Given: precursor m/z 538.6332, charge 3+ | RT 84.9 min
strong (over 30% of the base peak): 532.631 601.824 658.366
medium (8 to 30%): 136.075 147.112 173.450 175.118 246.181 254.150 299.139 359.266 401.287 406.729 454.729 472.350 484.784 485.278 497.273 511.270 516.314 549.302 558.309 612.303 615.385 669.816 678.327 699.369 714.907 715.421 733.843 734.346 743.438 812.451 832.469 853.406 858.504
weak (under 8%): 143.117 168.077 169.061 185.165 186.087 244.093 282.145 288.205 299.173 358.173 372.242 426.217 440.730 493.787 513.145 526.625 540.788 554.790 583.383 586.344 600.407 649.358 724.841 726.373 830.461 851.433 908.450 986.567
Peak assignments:
175.118 y_1 +R
288.205 y_2 +I
401.287 y_3 +I
516.314 y_4 +D
615.385 y_5 +V
372.242 y_6++ +K
858.504 y_7 +D
986.567 y_8 +Q
493.787 y_8++
558.309 y_9++ +E
601.824 y_10++ +S
658.366 y_11++ +L
714.907 y_12++ +I
186.087 b_2 +QG
299.173 b_3 +I
484.784 y_8-H2O++
485.278 y_8-NH3++
549.302 y_9-H2O++
649.358 y_11-H2O++
168.077 b_2-H2O
169.061 b_2-NH3
282.145 b_3-NH3
853.406 b_8-H2O
540.788 b_10-H2O++
532.631 precursor-H2O+++
244.093 int QD
Candidate sequences:
#1 QGILSEQDKVDIIR 0.99
PTMs: none | Molecular formula: C69H120N20O24 | Theoretical neutral mass: 1612.8784 Da | Matched intensity: 53% | Backbone bonds with an ion: 12 of 13 | Source protein: Argininosuccinate lyase (argH, C0D5X5) | Protein's organism: [Clostridium] asparagiforme | Order not fixed by the main ion series: Q1-G2

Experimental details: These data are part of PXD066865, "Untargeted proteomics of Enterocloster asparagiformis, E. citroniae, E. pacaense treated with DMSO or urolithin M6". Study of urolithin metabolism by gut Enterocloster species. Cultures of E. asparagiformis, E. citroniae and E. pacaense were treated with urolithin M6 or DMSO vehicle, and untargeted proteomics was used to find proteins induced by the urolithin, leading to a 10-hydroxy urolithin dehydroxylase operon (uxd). The sample: material: cell lysate; treatment: vehicle (DMSO); time: 4 h. The digesting enzyme was trypsin. Spectrometer: Orbitrap Fusion.